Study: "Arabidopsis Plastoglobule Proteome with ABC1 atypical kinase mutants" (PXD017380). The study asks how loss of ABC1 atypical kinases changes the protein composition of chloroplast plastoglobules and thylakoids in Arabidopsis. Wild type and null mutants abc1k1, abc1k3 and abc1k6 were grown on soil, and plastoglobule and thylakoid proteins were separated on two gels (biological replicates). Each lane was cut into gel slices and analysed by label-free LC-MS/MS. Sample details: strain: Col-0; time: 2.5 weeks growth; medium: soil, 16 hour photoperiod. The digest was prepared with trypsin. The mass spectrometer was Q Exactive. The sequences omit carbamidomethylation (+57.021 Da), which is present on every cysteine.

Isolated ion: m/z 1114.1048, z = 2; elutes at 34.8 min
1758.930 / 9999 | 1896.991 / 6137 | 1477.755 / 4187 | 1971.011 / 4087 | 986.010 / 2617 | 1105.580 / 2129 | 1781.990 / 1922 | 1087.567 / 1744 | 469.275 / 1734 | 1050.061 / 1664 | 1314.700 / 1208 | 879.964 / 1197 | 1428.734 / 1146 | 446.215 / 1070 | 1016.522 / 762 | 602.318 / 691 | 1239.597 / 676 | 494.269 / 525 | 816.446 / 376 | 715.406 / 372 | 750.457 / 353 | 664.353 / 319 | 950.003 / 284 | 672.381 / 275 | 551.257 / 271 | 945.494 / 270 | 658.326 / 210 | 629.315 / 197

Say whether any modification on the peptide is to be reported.
No, nothing to report.

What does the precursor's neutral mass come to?
2226.195 Da, the result of (m/z minus 1.00728) times 2.

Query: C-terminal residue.
K, lysine.

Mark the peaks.
y17+ at 1758.930 | b18+ at 1896.991 | y14+ at 1477.755 | y19+ at 1971.011 | y19++ at 986.010 | prec-NH3++ at 1105.580 | b17+ at 1781.990 | y11+ at 1087.567 | b4+ at 469.275 | y20++ at 1050.061 | y13+ at 1314.700 | y17++ at 879.964 | y10+ at 1016.522 | y6+ at 602.318 | y8+ at 816.446 | y7+ at 715.406 | b7+ at 750.457 | y9+ at 945.494

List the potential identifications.
1. KKPDPAIYNLAAETLGVDPSK (firm)

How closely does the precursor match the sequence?
Theory gives m/z 1114.1021; the error is then +2.4 ppm.

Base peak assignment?
m/z 1758.930 is due to y17+, that is, the last 17 residues (PAIYNLAAETLGVDPSK), charge 1+.

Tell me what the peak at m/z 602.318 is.
m/z 602.318 is assigned as y6+, that is, the last 6 residues (GVDPSK), charge 1+.